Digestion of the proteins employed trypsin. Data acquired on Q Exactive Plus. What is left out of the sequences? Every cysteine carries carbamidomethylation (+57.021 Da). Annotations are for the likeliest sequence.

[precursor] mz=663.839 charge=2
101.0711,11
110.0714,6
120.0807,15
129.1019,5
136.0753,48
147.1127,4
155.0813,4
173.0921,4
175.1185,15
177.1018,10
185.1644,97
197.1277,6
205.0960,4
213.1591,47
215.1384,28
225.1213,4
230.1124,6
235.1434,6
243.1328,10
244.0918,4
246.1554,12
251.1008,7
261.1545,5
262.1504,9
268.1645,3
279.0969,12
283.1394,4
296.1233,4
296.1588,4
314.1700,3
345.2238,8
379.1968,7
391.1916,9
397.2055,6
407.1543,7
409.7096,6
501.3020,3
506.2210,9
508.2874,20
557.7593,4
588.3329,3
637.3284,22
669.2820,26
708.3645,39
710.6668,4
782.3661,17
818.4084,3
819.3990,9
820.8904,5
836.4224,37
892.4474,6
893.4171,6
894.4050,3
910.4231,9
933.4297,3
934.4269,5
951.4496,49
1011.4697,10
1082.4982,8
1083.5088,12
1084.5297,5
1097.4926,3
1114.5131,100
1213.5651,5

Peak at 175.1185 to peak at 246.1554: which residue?
Observed 71.0369, residue mass 71.0371, matched to alanine (A).

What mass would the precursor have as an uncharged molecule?
Mass (neutral) 1325.663 Da, computed as (m/z − 1.00728) × 2.

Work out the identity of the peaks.
- 101.07: imm(Q)
- 136.08: imm(Y)
- 175.12: y1
- 185.16: a2
- 213.16: b2
- 244.09: internal DQ
- 246.16: y2
- 251.10: internal YD-28
- 279.10: internal YD
- 345.22: y3
- 407.15: internal YDQ
- 409.71: y7-18(2+)
- 506.22: internal VYDQ
- 508.29: y4
- 557.76: y9(2+)
- 637.33: y5
- 708.36: y6
- 818.41: y7-18
- 836.42: y7
- 934.43: y8-17
- 951.45: y8
- 1097.49: y9-17
- 1114.51: y9

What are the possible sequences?
LVYDQAEYVAR
P(correct): 99%

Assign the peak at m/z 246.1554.
m/z 246.1554 is labelled y2, which refers to the last 2 residues (AR), charge 1+.

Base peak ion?
Ion: y9. m/z: 1114.5131. Corresponds to the last 9 residues (YDQAEYVAR), charge 1+.